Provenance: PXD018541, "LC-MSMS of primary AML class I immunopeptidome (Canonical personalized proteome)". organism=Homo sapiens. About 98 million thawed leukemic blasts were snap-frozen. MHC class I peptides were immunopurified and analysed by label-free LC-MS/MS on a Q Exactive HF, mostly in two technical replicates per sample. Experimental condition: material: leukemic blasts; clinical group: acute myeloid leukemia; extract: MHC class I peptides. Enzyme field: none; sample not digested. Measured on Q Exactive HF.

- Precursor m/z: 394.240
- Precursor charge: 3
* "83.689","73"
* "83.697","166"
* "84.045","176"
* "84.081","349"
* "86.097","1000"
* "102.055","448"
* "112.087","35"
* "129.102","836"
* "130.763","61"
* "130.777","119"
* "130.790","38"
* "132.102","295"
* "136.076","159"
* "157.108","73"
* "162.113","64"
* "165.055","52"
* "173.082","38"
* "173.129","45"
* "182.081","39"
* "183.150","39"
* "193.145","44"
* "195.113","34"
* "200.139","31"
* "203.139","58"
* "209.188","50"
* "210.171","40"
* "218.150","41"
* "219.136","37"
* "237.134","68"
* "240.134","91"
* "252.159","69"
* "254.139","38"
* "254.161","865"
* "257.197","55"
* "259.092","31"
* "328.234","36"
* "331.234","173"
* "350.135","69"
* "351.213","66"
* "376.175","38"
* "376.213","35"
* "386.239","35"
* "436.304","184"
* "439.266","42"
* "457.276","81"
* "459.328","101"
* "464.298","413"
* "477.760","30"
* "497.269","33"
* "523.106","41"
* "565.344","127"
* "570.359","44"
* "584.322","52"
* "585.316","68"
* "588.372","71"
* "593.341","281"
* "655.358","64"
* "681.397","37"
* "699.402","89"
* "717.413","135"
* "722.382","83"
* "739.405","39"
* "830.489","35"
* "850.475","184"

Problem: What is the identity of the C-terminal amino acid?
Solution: Leucine or isoleucine (L/I)

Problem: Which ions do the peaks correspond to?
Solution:
132.102,y1 +L
203.139,y2 +A
331.234,y3 +K
459.328,y4 +K
588.372,y5 +E
717.413,y6 +E
254.161,b2 +RP
351.213,b3 +P
464.298,b4 +L
593.341,b5 +E
722.382,b6 +E
850.475,b7 +K
570.359,y5-18
699.402,y6-18
237.134,b2-17
436.304,a4
565.344,a5
195.113,internal-PP
200.139,internal-KA
257.197,internal-KK
259.092,internal-EE
328.234,internal-KKA
386.239,internal-EKK
457.276,internal-EKKA
84.045,imm E-18
84.081,imm K-17
86.097,imm L/I
102.055,imm E
112.087,imm R-17

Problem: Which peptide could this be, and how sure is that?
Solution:
#1 RPPLEEKKAL (prob. 0.99)

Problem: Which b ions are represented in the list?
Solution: b2, b3, b4, b5, b6 and b7.

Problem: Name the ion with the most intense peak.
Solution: Peak at m/z 86.097, assigned imm L/I: the immonium ion of leucine or isoleucine.

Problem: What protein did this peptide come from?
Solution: Pleckstrin homology domain-containing family A member 2 (PLEKHA2, Q9HB19), residues 335 to 344.